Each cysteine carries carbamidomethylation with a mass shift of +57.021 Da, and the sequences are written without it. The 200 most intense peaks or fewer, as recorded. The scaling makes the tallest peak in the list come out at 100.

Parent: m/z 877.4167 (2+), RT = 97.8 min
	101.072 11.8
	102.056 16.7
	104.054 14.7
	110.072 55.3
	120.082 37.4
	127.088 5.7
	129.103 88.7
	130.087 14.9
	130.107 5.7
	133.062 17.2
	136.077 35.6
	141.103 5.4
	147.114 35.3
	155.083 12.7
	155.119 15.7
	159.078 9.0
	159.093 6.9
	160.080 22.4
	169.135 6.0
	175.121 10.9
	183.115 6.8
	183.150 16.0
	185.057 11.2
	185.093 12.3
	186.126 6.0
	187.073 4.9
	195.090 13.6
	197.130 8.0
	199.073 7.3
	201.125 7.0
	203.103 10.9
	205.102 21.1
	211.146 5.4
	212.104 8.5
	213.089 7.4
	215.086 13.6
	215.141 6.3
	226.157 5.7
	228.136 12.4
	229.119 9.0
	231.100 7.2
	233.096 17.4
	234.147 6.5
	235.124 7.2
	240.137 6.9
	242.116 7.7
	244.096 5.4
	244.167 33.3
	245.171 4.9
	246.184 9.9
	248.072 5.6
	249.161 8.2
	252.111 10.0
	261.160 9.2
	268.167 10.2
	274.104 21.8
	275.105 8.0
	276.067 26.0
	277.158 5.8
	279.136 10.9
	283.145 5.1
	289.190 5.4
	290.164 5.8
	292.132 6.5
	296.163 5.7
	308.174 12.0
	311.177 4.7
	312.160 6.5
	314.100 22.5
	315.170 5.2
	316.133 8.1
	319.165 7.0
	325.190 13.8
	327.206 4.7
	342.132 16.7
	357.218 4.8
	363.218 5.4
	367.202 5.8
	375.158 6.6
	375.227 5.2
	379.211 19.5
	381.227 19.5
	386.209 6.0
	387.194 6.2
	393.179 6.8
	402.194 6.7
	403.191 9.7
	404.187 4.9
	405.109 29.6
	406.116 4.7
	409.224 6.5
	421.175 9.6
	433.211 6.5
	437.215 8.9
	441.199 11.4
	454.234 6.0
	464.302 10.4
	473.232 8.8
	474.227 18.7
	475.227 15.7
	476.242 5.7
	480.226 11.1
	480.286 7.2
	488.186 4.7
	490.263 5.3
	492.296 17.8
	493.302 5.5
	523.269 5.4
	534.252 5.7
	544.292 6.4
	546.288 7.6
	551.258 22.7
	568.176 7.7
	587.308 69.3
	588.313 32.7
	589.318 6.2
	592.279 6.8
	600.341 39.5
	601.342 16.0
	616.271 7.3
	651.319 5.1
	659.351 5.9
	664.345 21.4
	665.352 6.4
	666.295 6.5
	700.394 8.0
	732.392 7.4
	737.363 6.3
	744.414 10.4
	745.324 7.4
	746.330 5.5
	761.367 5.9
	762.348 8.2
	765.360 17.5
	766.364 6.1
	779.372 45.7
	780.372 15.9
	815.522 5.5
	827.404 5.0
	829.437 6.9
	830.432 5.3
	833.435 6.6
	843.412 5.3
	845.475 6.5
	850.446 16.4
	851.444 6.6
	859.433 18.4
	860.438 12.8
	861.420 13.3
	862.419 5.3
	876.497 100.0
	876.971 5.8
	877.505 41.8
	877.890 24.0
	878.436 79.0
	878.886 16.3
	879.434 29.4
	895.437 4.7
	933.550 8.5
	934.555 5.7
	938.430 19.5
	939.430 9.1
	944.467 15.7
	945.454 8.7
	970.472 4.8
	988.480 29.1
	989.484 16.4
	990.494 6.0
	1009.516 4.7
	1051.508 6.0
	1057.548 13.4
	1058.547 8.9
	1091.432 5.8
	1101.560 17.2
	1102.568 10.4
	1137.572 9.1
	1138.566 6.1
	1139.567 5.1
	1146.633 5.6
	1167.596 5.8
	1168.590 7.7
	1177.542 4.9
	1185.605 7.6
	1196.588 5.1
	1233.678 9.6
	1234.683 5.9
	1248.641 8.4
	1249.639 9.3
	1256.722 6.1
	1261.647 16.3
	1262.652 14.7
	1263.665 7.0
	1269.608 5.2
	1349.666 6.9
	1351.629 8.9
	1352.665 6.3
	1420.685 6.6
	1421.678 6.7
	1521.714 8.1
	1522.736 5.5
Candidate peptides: {"MTTGDFIEDSLYHPK": 0.99}
Modified residues: none; Calculated monoisotopic mass: 1752.8029 Da; Matched intensity: 27%; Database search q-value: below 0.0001; Protein's organism: Candida albicans; Neutral mass: 1752.819 Da; Order taken from the database: M1-T2, G4-D5, S10-L11
What each peak is: 102.056 is immonium E | 104.054 is immonium M | 110.072 is immonium H | 120.082 is immonium F | 129.103 is y1-H2O | 130.087 is y1-NH3 | 130.107 is y1-H2O+i | 136.077 is immonium Y | 147.114 is y1 | 205.102 is a2 | 215.086 is b2-H2O | 226.157 is y2-H2O | 233.096 is b2 | 244.167 is y2 | 245.171 is y2+i | 274.104 is internal TGD | 275.105 is internal TGD+i | 316.133 is b3-H2O | 363.218 is y3-H2O | 381.227 is y3 | 421.175 is internal TGDF | 433.211 is internal GDFI | 488.186 is b5-H2O | 544.292 is y4 | 744.414 is y6 | 761.367 is y13(2+) | 859.433 is y7 | 860.438 is y7+i | 970.472 is y8-H2O | 988.480 is y8 | 989.484 is y8+i | 990.494 is y8+2i | 1101.560 is y9 | 1102.568 is y9+i | 1248.641 is y10 | 1249.639 is y10+i | 1420.685 is y12 | 1421.678 is y12+i | 1521.714 is y13

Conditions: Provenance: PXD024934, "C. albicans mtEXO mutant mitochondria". The sample is from Candida albicans. The sample: material: isolated mitochondria; extract: FASP trypsin digest. enzyme=trypsin. The peptide ions were fragmented by HCD; the mass spectrometer was LTQ Orbitrap Elite.